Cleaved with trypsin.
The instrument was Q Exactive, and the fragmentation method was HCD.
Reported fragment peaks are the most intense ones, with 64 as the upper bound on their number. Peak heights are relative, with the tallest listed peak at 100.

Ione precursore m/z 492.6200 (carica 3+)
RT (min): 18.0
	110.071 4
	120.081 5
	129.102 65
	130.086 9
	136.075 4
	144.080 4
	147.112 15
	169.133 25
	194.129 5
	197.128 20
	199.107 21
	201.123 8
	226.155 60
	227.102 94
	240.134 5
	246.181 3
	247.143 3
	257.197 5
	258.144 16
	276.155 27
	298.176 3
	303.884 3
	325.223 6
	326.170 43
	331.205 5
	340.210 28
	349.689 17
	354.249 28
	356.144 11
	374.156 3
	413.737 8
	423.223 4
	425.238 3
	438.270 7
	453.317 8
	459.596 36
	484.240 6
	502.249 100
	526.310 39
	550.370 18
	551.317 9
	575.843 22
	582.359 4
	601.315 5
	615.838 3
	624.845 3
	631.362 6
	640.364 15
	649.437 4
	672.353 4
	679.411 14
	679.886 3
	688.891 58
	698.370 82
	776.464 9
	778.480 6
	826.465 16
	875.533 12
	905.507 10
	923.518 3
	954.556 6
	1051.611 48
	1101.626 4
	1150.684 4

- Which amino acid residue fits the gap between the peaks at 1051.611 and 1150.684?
  gap=99.073; residue=valine (V); residue mass=99.068

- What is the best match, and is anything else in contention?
  * VPEVPKKPVPEEK	99%

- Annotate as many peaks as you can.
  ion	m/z
y1-18	129.102
y1-17	130.086
y1	147.112
a2	169.133
b2	197.128
int. PE-28	199.107
int. PK	226.155
int. PE	227.102
int. KK	257.197
y2-18	258.144
y2	276.155
a3	298.176
int. VPK	325.223
b3	326.170
y6^2	349.689
int. PKK	354.249
int. PEE	356.144
y7^2	413.737
int. PEVP	423.223
b4	425.238
b8^2	438.270
int. VPKK	453.317
y12^3	459.596
y4-18	484.240
y4	502.249
y9^2	526.310
int. PKKPV	550.370
int. PEVPK	551.317
y10^2	575.843
y5	601.315
y11-18^2	631.362
y11^2	640.364
int. PEVPKK	679.411
y12-18^2	679.886
y12^2	688.891
y6	698.370
b7	778.480
y7	826.465
b8	875.533
y8	954.556
y9	1051.611
y10	1150.684